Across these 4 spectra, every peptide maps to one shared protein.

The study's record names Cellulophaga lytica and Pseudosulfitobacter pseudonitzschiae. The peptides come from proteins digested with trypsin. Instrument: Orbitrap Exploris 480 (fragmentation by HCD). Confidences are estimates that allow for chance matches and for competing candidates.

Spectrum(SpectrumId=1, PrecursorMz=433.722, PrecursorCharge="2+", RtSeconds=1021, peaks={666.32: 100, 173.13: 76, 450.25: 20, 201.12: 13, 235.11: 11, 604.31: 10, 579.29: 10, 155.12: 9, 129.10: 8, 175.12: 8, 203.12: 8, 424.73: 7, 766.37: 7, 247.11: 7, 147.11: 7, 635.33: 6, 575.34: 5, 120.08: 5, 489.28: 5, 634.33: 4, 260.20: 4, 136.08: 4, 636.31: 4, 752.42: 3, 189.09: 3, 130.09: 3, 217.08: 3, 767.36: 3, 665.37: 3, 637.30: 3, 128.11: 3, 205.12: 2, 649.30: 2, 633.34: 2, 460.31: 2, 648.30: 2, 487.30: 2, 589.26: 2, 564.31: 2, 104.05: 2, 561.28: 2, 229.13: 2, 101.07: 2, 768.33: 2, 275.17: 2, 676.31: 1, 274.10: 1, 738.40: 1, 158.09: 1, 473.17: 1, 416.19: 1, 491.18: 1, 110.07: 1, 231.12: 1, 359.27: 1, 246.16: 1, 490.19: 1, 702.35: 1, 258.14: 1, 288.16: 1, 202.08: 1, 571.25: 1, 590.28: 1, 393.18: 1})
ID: SISEGFAR
Conf.: confident
Lower-ranked matches: none
Peak labels: 666.32 [y_6+], 173.13 [a_2+], 450.25 [y_4+], 201.12 [b_2+], 579.29 [y_5+], 175.12 [y_1+], 120.08 [imm. F], 189.09 [SE-CO internal], 217.08 [SE internal], 649.30 [y_6-NH3+], 561.28 [y_5-H2O+], 229.13 [y_2-NH3+], 274.10 [SEG internal], 158.09 [y_1-NH3+], 246.16 [y_2+], 288.16 [b_3+]

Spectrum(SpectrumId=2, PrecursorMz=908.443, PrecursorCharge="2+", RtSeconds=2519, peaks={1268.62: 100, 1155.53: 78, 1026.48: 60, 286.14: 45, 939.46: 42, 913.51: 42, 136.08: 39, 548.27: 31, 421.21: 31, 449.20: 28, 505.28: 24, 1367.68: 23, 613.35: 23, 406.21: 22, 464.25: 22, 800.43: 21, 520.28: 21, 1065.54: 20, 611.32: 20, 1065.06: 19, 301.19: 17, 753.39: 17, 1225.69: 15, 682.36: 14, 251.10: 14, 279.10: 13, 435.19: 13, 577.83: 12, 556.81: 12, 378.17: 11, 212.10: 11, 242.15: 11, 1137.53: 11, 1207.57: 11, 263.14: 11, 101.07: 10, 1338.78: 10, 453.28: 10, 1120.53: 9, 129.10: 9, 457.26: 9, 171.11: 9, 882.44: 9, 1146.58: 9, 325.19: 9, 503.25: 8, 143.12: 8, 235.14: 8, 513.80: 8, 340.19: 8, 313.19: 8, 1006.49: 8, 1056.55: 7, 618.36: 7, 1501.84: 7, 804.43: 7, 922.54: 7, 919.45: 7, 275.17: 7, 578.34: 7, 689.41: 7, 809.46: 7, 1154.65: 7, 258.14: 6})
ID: GLDYVIESGEAAFYGPK
Conf.: confident
Lower-ranked matches: none
Peak labels: 1268.62 [y_12+], 1155.53 [y_11+], 1026.48 [y_10+], 286.14 [b_3+], 939.46 [y_9+], 136.08 [imm. Y], 548.27 [b_5+], 421.21 [a_4+], 449.20 [b_4+], 1367.68 [y_13+], 464.25 [y_4+], 520.28 [a_5+], 611.32 [y_5+], 301.19 [y_3+], 753.39 [y_7+], 682.36 [y_6+], 251.10 [DY-CO internal], 279.10 [DY internal], 378.17 [DYV internal], 1137.53 [y_11-H2O+], 263.14 [YV internal], 129.10 [y_1-H2O+], 171.11 [b_2+], 882.44 [y_8+], 143.12 [a_2+], 235.14 [YV-CO internal], 258.14 [a_3+]
Further peaks fit a co-eluting peptide: SESNRLLLLQALYPNIKIENLSNSDDAIVMQK (4+), giving 275.17 [y_2+], 406.21 [y_3+], 505.28 [y_4+], 618.36 [y_5+], 689.41 [y_6+], 800.43 [b_7+], 804.43 [y_7+], 913.51 [b_8+], 919.45 [y_8+], 1006.49 [y_9+], 1120.53 [y_10+], 1154.65 [b_10+], 1207.57 [y_11+], 1225.69 [b_11+], 1338.78 [b_12+], 1501.84 [b_13+]

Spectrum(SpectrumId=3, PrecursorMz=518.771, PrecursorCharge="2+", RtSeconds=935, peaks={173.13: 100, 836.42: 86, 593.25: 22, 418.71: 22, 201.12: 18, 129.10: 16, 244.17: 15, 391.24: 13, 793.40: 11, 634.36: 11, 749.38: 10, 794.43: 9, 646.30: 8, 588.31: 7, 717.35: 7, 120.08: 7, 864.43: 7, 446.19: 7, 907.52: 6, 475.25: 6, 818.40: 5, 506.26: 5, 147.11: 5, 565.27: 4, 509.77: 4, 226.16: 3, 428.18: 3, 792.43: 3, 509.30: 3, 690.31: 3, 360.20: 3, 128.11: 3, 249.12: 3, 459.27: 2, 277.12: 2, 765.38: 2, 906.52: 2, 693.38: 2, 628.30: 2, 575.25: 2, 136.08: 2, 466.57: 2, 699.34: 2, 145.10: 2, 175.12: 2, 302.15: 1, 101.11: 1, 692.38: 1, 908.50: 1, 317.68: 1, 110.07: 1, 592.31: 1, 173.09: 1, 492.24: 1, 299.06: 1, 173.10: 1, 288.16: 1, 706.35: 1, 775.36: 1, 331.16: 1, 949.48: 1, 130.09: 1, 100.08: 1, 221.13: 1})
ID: SISDKDFPK
Conf.: confident
Lower-ranked matches: none
Peak labels: 173.13 [a_2+], 836.42 [y_7+], 418.71 [y_7++], 201.12 [b_2+], 129.10 [y_1-H2O+], 244.17 [y_2+], 391.24 [y_3+], 634.36 [y_5+], 749.38 [y_6+], 646.30 [b_6+], 120.08 [imm. F], 446.19 [SDKD internal], 475.25 [y_8++], 818.40 [y_7-H2O+], 506.26 [y_4+], 147.11 [y_1+], 509.77 [parent-H2O++], 226.16 [y_2-H2O+], 628.30 [b_6-H2O+], 101.11 [imm. K], 317.68 [y_5++], 288.16 [b_3+], 775.36 [b_7-H2O+], 331.16 [SDK internal], 130.09 [y_1-NH3+]
Further peaks fit a co-eluting peptide: ATFEEVQGR (2+), giving 173.09 [b_2+], 175.12 [y_1+], 360.20 [y_3+], 459.27 [y_4+], 588.31 [y_5+], 717.35 [y_6+], 864.43 [y_7+]

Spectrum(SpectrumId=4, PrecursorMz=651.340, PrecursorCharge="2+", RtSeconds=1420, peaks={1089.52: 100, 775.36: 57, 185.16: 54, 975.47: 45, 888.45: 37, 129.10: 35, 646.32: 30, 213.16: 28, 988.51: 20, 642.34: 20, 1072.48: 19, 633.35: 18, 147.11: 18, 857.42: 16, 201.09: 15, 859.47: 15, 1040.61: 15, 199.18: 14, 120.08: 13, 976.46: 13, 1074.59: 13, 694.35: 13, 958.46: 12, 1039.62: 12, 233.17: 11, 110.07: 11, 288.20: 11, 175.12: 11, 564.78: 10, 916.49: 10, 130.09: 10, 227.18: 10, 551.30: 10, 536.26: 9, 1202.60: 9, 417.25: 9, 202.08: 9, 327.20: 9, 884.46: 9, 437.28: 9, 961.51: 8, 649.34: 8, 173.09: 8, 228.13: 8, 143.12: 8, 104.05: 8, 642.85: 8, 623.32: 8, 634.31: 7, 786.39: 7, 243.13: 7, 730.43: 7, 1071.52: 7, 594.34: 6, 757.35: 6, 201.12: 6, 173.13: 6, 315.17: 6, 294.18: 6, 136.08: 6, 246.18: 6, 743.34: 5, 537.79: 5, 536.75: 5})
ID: VLNSLENDEIR
Conf.: confident
Lower-ranked matches: none
Peak labels: 1089.52 [y_9+], 775.36 [y_6+], 185.16 [a_2+], 975.47 [y_8+], 888.45 [y_7+], 646.32 [y_5+], 213.16 [b_2+], 642.34 [parent-H2O++], 1072.48 [y_9-NH3+], 288.20 [y_2+], 175.12 [y_1+], 536.26 [y_9-H2O++], 1202.60 [y_10+], 417.25 [y_3+], 202.08 [NS internal], 327.20 [b_3+], 228.13 [LN internal], 243.13 [LE internal], 757.35 [y_6-H2O+], 201.12 [SL internal], 173.13 [SL-CO internal], 315.17 [LNS internal], 536.75 [y_9-NH3++]

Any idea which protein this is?
Threonine--tRNA ligase (thrS, F0RHF8, Cellulophaga lytica).

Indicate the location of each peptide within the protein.
SISEGFAR (26-33), SISDKDFPK (113-121), GLDYVIESGEAAFYGPK (457-473), VLNSLENDEIR (566-576).

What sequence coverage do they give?
7% of the sequence (45 out of 647 residues).